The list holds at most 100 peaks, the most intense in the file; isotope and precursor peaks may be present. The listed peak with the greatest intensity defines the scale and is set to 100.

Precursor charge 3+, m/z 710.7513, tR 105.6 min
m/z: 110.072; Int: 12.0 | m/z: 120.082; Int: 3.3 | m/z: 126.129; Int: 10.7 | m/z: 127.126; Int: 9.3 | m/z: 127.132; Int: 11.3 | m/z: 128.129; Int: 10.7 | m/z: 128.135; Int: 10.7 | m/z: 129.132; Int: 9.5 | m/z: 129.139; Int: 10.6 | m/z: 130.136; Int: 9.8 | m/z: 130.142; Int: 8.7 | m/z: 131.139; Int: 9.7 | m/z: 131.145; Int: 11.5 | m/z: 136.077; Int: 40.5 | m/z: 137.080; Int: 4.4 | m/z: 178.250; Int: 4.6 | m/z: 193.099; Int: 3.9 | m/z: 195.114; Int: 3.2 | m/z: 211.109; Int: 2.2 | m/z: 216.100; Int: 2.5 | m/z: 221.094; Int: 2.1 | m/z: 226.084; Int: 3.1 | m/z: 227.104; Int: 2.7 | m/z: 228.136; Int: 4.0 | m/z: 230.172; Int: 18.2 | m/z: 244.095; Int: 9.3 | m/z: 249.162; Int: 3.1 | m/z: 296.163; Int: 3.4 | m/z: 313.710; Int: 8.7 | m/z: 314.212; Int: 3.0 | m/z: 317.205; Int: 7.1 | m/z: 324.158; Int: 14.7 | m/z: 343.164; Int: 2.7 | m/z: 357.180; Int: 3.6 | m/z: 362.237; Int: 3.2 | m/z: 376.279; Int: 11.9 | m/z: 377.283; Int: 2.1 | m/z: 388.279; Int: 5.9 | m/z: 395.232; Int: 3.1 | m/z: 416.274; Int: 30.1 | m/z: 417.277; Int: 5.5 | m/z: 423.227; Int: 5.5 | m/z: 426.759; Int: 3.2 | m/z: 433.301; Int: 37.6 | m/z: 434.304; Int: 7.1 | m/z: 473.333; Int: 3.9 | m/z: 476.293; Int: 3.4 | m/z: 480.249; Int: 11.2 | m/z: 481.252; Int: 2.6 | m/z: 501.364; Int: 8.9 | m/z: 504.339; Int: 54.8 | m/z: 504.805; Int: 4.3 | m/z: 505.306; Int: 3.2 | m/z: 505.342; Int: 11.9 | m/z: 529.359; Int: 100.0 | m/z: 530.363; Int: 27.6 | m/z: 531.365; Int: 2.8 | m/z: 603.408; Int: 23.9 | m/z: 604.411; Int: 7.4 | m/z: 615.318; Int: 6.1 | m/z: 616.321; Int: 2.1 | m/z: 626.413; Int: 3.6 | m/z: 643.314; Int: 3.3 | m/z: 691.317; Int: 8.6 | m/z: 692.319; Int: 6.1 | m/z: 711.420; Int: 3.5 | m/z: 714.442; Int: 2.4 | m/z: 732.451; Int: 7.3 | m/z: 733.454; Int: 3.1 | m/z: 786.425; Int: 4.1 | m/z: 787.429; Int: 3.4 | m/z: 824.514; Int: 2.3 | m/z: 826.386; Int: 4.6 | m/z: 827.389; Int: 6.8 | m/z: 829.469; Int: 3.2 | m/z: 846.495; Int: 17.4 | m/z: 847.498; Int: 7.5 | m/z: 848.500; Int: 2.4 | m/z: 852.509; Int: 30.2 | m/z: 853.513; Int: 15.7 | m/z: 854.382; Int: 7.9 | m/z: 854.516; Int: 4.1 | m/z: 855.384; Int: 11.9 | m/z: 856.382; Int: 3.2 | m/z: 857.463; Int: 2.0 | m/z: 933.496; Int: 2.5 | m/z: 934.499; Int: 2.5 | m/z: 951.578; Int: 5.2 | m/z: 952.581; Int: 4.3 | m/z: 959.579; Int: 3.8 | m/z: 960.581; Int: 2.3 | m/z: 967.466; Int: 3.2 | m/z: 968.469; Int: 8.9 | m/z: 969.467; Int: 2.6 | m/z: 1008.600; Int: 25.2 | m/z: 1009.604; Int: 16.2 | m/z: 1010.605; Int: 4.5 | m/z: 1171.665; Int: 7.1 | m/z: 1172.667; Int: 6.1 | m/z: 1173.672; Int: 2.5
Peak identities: 376.279 -> y1 +K(+229.16), 433.301 -> y2 +G, 504.339 -> y3 +A, 603.408 -> y4 +V, 732.451 -> y5 +E, 846.495 -> y6 +N, 959.579 -> y7 +I, 317.205 -> b1 +(+229.16)-S, 416.274 -> b2 +V, 529.359 -> b3 +I, 626.413 -> b4 +P, 852.509 -> b6 +PE, 951.578 -> b7 +V, 1008.600 -> b8 +G, 1171.665 -> b9 +Y, 714.442 -> y5-H2O, 829.469 -> y6-NH3, 388.279 -> a2, 501.364 -> a3, 824.514 -> a6, 193.099 -> internal GY-CO, 195.114 -> internal PP, 216.100 -> internal NE-CO, 221.094 -> internal GY, 226.084 -> internal NE-H2O, 227.104 -> internal PE, 228.136 -> internal IN, 244.095 -> internal NE, 324.158 -> internal PPE, 343.164 -> internal NEV, 357.180 -> internal INE, 423.227 -> internal PPEV, 480.249 -> internal PPEVG, 643.314 -> internal PPEVGY, 136.077 -> immonium Y, 230.172 -> intact tag, 126.129 -> reporter ion, 127.126 -> reporter ion, 127.132 -> reporter ion, 128.129 -> reporter ion, 128.135 -> reporter ion, 129.132 -> reporter ion, 129.139 -> reporter ion, 130.136 -> reporter ion, 130.142 -> reporter ion, 131.139 -> reporter ion, 131.145 -> reporter ion, 137.080 -> immonium Y 13C, 377.283 -> y1 13C, 417.277 -> b2 13C, 434.304 -> y2 13C, 481.252 -> internal PPEVG 13C, 505.342 -> y3 13C, 530.363 -> b3 13C, 531.365 -> b3 13C2, 604.411 -> y4 13C, 733.454 -> y5 13C, 847.498 -> y6 13C, 848.500 -> y6 13C2, 853.513 -> b6 13C, 854.516 -> b6 13C2, 952.581 -> b7 13C, 960.581 -> y7 13C, 1009.604 -> b8 13C, 1010.605 -> b8 13C2, 1172.667 -> b9 13C, 1173.672 -> b9 13C2
Candidate peptides:
1) (+229.16)-SVIPPEVGYINEVAGK(+229.16), 99%
PTMs: a TMT 6/10/11-plex tag on the N-terminus and a TMT 6/10/11-plex tag on K16; Theoretical neutral mass: 2129.2138 Da; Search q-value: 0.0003; Source protein: DNA-directed RNA polymerase subunit beta' (rpoC, Q250N9); Residues: 564-579; Species: Desulfitobacterium hafniense; Precursor neutral mass: 2129.232 Da; Cleavage: one end was not made by the enzyme; Order taken from the database: P5-E6

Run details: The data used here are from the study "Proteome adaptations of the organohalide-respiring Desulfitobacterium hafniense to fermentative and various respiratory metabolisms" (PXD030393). The sample is from Desulfitobacterium hafniense DCB-2. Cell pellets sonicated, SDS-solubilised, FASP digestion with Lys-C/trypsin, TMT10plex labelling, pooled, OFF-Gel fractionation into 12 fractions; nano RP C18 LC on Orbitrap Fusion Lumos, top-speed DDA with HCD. Proteolysis was carried out with trypsin. Precursors were fragmented using HCD; instrument: Orbitrap Fusion Lumos.